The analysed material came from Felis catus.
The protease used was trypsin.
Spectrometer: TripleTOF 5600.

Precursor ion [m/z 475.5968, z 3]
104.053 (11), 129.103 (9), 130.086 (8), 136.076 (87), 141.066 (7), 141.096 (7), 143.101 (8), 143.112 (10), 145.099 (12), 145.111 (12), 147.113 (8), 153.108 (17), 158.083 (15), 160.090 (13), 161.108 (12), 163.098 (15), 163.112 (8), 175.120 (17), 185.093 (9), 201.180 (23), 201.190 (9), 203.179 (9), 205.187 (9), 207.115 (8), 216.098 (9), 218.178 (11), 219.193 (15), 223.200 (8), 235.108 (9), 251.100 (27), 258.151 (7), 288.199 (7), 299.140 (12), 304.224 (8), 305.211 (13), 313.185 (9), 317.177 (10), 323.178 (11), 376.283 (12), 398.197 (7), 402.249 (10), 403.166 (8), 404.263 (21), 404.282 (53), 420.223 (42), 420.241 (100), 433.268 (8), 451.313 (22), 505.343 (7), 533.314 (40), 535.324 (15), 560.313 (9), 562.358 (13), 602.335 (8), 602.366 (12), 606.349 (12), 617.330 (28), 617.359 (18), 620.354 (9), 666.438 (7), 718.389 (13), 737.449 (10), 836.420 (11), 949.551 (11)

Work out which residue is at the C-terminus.
Arginine, i.e. R.

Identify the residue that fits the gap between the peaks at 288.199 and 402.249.
They sit 114.050 apart, and that matches asparagine (N) (residue mass 114.043).

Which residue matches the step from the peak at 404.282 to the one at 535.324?
The gap comes to 131.042. The residue that fits is methionine (M), residue mass 131.040.

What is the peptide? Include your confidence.
[iTRAQ8plex]-VMATTGGTNLR
Assignment confidence: 0.99

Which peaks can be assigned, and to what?
175.120 y1; 288.199 y2; 402.249 y3; 560.313 y5; 617.330 y6; 718.389 y7; 404.282 b1; 535.324 b2; 606.349 b3; 376.283 a1; 104.053 imm M; 305.211 tag ion

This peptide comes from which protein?
RNA helicase (DDX6, A0ABI7XQP8), residues 196 to 206.